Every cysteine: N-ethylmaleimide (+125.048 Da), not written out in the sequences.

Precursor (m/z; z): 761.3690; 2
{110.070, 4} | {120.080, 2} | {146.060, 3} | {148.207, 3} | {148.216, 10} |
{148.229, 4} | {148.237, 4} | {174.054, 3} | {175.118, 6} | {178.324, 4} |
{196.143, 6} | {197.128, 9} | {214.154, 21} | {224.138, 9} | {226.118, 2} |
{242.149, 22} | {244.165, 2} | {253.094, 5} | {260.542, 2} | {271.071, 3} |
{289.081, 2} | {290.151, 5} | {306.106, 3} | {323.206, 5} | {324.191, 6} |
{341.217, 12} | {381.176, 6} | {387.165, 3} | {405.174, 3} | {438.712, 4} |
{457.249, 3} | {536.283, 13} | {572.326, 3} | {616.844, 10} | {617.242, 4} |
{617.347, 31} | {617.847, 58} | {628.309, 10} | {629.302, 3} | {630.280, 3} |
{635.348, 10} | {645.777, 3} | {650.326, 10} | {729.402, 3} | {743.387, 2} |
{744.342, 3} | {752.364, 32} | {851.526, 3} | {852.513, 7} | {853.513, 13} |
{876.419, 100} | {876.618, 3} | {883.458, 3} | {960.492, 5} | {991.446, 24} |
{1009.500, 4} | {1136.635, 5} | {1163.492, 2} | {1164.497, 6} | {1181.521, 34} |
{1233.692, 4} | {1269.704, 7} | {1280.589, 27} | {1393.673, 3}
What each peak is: y7 = 876.419, y9 = 1181.521, prec-H2O(2+) = 752.364, y10 = 1280.589, y8 = 991.446, b2 = 242.149, a2 = 214.154, y4 = 536.283, b3 = 341.217, b5-H2O = 628.309, y5 = 650.326, b2-H2O = 224.138, y9-NH3 = 1164.497, b3-NH3 = 324.191, y1 = 175.118, b3-H2O = 323.206, VW(kyn) internal = 290.151, y7(2+) = 438.712, W(kyn)D internal = 306.106, y11 = 1393.673, VW(kyn)D internal = 405.174
Best candidate: QLVW(kyn)DPENPYTR
ID confidence: 0.90
Other contenders: none found
Calculated monoisotopic mass: 1520.7260 Da
Explained intensity: 57%
Bond coverage: 8 of 11
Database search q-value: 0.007
Observed mass: 1520.723 Da

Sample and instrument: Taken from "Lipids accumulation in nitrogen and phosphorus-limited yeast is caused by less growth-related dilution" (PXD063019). Organisms in this study: Yarrowia lipolytica and Rhodotorula toruloides. Enzymatic digestion was performed using trypsin. MS2 fragmentation method: HCD.